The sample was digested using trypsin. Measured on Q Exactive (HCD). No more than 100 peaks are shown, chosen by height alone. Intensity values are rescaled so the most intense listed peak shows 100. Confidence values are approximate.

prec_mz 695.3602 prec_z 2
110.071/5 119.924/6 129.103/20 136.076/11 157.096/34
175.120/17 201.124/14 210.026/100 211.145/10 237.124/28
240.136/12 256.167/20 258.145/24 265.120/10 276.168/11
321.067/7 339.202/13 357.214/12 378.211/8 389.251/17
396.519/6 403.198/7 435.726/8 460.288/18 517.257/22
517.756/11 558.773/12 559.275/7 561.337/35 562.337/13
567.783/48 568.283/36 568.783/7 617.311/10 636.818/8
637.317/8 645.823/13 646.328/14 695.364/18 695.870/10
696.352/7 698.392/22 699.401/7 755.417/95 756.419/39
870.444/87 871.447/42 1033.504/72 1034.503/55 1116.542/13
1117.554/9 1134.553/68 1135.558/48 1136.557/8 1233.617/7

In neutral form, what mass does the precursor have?
1388.706 Da; that is (m/z − 1.00728) times 2.

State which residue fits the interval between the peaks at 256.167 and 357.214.
The match is threonine (T): gap 101.047, residue mass 101.048.

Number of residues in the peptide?
13 residues.

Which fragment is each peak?
175.120: y1+ +R
276.168: y2+ +T
389.251: y3+ +L
460.288: y4+ +A
561.337: y5+ +T
698.392: y6+ +H
755.417: y7+ +G
378.211: y7++
870.444: y8+ +D
435.726: y8++
1033.504: y9+ +Y
517.257: y9++
1134.553: y10+ +T
567.783: y10++
1233.617: y11+ +V
617.311: y11++
645.823: y12++ +G
157.096: b2+ +VG
256.167: b3+ +V
357.214: b4+ +T
1116.542: y10-H2O+
558.773: y10-H2O++
636.818: y12-H2O++
637.317: y12-NH3++
339.202: b4-H2O+
129.103: a2+
695.364: precursor++
201.124: internal VT
237.124: internal TY-CO
240.136: internal GVT-H2O
258.145: internal GVT
265.120: internal TY
110.071: immonium H
136.076: immonium Y
517.756: y9++ iso1
559.275: y10-H2O++ iso1
562.337: y5+ iso1
568.283: y10++ iso1
568.783: y10++ iso2
646.328: y12++ iso1
695.870: precursor++ iso1
699.401: y6+ iso1
756.419: y7+ iso1
871.447: y8+ iso1
1034.503: y9+ iso1
1117.554: y10-H2O+ iso1
1135.558: y10+ iso1
1136.557: y10+ iso2

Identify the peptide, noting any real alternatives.
1) VGVTYDGHTALTR - 0.99

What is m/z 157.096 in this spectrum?
You are looking at b2+ at m/z 157.096, which corresponds to the first 2 residues (VG), charge 1+.

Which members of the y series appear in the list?
y1, y2, y3, y4, y5, y6, y7, y8, y9, y10, y11 and y12.

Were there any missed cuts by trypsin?
It has none.